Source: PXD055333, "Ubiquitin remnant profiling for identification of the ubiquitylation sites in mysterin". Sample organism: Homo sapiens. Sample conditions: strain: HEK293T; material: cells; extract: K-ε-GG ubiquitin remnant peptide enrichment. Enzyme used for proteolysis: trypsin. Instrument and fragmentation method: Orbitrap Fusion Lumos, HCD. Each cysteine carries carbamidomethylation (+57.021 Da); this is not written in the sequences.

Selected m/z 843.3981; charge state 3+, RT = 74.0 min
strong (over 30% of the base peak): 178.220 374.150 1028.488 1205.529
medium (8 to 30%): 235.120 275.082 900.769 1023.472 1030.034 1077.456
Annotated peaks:
m/z 1077.46: y8
m/z 1205.53: y9
m/z 1028.49: y15++
m/z 275.08: b2
m/z 374.15: b3
m/z 235.12: int(PH)
Proposed sequence: CNVVPHFNK(gg)IQDFNDTFYR [90%]
Monoisotopic mass: 2527.1703 Da | Precursor mass error: +0.9 ppm | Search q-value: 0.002 | Protein match: NEDD8-activating enzyme E1 catalytic subunit (UBA3, Q8TBC4) | Position in protein: 139-157 | Protein's organism: Homo sapiens | Cleavage: one end was not made by the enzyme